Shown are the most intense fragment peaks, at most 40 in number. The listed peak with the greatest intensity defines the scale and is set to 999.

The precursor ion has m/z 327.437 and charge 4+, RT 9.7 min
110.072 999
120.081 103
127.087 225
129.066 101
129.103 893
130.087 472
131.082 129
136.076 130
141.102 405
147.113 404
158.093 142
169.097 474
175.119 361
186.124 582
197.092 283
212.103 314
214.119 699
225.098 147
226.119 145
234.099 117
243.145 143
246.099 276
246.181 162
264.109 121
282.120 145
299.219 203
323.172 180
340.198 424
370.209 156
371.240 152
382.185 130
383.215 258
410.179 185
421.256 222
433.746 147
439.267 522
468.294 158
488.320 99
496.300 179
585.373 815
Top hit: VNVGAGSHPNKVK, probability 0.99
Molecular formula: C56H95N19O17
Share of listed intensity explained: 65%
Bond coverage: 7 of 12
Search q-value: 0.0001
From protein: Filamin-A (Flna, Q8BTM8)
Position in protein: 761-773
Residues the ladder does not order: V1-N2, V3-G4, G6-H8, N10-K11
Peak assignments: imm. H (110.07), int(GA) (129.07), y1-H2O (129.10), y1-NH3 (130.09), y1 (147.11), a2 (186.12), b2-NH3 (197.09), int(PN) (212.10), b2 (214.12), int(SH) (225.10), int(NK) (243.15), y2 (246.18), int(GSH-H2O) (264.11), int(GSH) (282.12), int(PNK) (340.20), b4 (370.21), y8++ (433.75), int(PNKV) (439.27), y4 (488.32), y5 (585.37)

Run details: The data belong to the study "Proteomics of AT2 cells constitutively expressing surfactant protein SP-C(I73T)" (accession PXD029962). Source organism: Mus musculus. Sample conditions: strain: C57BL/6J; material: isolated lung alveolar type 2 cells; genotype: Sftpc I73T knock-in (I73T/CreERT). The peptides come from proteins digested with trypsin. How were the spectra acquired? On Q Exactive HF, using HCD.